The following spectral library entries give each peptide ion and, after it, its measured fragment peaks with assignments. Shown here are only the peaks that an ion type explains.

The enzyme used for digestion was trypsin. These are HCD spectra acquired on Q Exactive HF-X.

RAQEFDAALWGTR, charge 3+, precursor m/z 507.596
```
Mz 101.073 Int 380 (Imm-Q)
Mz 120.082 Int 515 (Imm-F)
Mz 159.093 Int 373 (Imm-W)
Mz 175.121 Int 218 (y1)
Mz 251.627 Int 178 (y4-NH3(2+))
Mz 316.167 Int 83 (y3-NH3)
Mz 333.192 Int 553 (y3)
Mz 356.208 Int 94 (b3)
Mz 485.254 Int 287 (b4)
Mz 519.274 Int 1000 (y4)
Mz 632.359 Int 456 (y5)
Mz 703.396 Int 204 (y6)
Mz 747.350 Int 495 (b6)
Mz 774.437 Int 73 (y7)
Mz 818.388 Int 348 (b7)
Mz 861.429 Int 135 (a8)
Mz 889.429 Int 516 (b8)
Mz 974.520 Int 84 (a9)
Mz 1002.510 Int 168 (b9)
```
P(correct): 99%

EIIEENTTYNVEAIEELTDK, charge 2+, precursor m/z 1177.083
```
Mz 129.104 Int 78 (y1-H2O)
Mz 147.115 Int 85 (y1)
Mz 215.142 Int 451 (a2)
Mz 216.101 Int 57 (int NT)
Mz 225.127 Int 85 (b2-H2O)
Mz 241.085 Int 59 (int EE-H2O)
Mz 243.137 Int 1000 (b2)
Mz 259.095 Int 177 (int EE)
Mz 262.144 Int 140 (y2)
Mz 338.212 Int 234 (b3-H2O)
Mz 354.172 Int 62 (int IEE-H2O)
Mz 355.128 Int 74 (int EEN-H2O)
Mz 356.223 Int 242 (b3)
Mz 363.192 Int 292 (y3)
Mz 372.181 Int 290 (int IEE)
Mz 373.138 Int 95 (int EEN)
Mz 457.270 Int 55 (a4)
Mz 467.257 Int 86 (b4-H2O)
Mz 476.278 Int 248 (y4)
Mz 485.268 Int 251 (b4)
Mz 486.227 Int 60 (int IEEN)
Mz 605.322 Int 209 (y5)
Mz 614.310 Int 141 (b5)
Mz 728.358 Int 76 (b6)
Mz 734.367 Int 490 (y6)
Mz 811.390 Int 94 (b7-H2O)
Mz 829.408 Int 102 (b7)
Mz 847.450 Int 232 (y7)
Mz 912.446 Int 68 (b8-H2O)
Mz 913.428 Int 63 (b8-NH3)
Mz 918.488 Int 327 (y8)
Mz 1029.515 Int 86 (y9-H2O)
Mz 1047.531 Int 588 (y9)
Mz 1146.602 Int 261 (y10)
Mz 1168.081 Int 57 (precursor-H2O(2+))
Mz 1260.648 Int 609 (y11)
Mz 1288.629 Int 54 (b11-H2O)
Mz 1423.711 Int 429 (y12)
Mz 1524.763 Int 352 (y13)
Mz 1625.808 Int 233 (y14)
Mz 1722.841 Int 70 (y15-NH3)
Mz 1739.864 Int 193 (y15)
Mz 1868.910 Int 75 (y16)
```
P(correct): 99%

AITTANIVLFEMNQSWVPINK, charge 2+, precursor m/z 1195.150
```
Mz 120.082 Int 59 (Imm-F)
Mz 129.104 Int 46 (y1-H2O)
Mz 130.088 Int 42 (y1-NH3)
Mz 147.115 Int 54 (y1)
Mz 185.131 Int 34 (b2)
Mz 228.137 Int 133 (int NI)
Mz 261.159 Int 193 (y2)
Mz 325.191 Int 82 (int PIN)
Mz 369.216 Int 35 (b4-H2O)
Mz 453.286 Int 40 (y4-H2O)
Mz 471.298 Int 1000 (y4)
Mz 570.373 Int 105 (y5)
Mz 572.311 Int 48 (b6)
Mz 668.371 Int 60 (b7-NH3)
Mz 685.398 Int 103 (b7)
Mz 767.437 Int 42 (b8-NH3)
Mz 784.453 Int 64 (b8)
Mz 897.541 Int 38 (b9)
Mz 1085.560 Int 56 (y9)
Mz 1216.610 Int 55 (y10)
Mz 1345.659 Int 75 (y11)
Mz 1492.720 Int 76 (y12)
Mz 1605.846 Int 90 (y13)
Mz 1704.888 Int 64 (y14)
```
P(correct): 99%